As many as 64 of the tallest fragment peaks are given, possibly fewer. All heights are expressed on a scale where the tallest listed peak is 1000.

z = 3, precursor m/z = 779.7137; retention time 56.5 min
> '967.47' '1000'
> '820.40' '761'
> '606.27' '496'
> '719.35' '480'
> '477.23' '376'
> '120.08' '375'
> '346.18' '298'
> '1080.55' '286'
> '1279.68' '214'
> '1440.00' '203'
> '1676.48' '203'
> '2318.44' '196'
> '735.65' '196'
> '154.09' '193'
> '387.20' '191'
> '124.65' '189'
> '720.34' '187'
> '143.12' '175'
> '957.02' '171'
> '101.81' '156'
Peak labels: 120.08 (immonium F), 143.12 (a2), 346.18 (y3), 477.23 (y4), 606.27 (y5), 719.35 (y6), 820.40 (y7), 967.47 (y8), 1080.55 (y9)
Putative peptide: GIDQLMDEGVAQLFTLEMNGR 90%
Chemical formula: C99H161N27O34S2; Calculated mass: 2336.1141 Da; Mass error: +2.2 ppm; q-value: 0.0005; From protein: Peptide chain release factor 3 (prfC, F0RA27); Species: Cellulophaga lytica; Measured neutral mass: 2336.119 Da; Order not shown by the fragments: G1-Q12, N19-R21

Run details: The study covers Cellulophaga lytica and Pseudosulfitobacter pseudonitzschiae. Digestion was done with trypsin. MS instrument: Orbitrap Exploris 480 | fragmentation: HCD.